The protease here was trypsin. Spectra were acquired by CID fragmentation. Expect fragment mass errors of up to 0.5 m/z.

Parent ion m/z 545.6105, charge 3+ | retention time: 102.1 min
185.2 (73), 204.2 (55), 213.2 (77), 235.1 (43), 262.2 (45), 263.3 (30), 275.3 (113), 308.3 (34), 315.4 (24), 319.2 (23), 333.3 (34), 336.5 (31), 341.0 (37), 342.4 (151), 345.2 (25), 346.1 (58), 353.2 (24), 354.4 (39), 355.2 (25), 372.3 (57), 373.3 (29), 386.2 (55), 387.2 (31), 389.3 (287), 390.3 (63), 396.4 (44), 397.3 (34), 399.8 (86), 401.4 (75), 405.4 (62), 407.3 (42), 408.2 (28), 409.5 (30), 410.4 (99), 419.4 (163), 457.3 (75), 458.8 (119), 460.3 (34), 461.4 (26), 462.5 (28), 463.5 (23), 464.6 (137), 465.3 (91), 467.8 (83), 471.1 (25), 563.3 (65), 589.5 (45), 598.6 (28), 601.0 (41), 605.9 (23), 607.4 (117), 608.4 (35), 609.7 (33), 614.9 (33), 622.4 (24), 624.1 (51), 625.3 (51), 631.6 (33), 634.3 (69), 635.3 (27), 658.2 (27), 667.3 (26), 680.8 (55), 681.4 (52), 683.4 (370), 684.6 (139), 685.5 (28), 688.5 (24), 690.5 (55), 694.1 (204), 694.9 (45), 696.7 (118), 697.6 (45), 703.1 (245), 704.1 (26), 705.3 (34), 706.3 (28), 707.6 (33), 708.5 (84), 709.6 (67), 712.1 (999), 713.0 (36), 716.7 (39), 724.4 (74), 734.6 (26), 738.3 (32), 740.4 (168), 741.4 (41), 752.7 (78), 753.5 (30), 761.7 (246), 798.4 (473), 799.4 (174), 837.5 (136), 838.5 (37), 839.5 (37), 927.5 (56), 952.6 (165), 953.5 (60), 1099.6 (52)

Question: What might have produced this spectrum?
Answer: LVGHLSTEDFFNAGK
Confidence: confident

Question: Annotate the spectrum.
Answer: y3 at 275.3, y4 at 389.3, y6 at 683.4, y6++ at 342.4, y7 at 798.4, y7++ at 399.8, y8 at 927.5, y8++ at 464.6, y13++ at 712.1, y14++ at 761.7, b2 at 213.2, b4 at 407.3, b6 at 607.4, b7 at 708.5, b8 at 837.5, b8++ at 419.4, b9 at 952.6, b10 at 1099.6, y13-H2O++ at 703.1, b8-H2O++ at 410.4, b9-H2O++ at 467.8, a2 at 185.2, y4 iso1 at 390.3, b6 iso1 at 608.4, y6 iso1 at 684.6, y7 iso1 at 799.4, b8 iso1 at 838.5, b9 iso1 at 953.5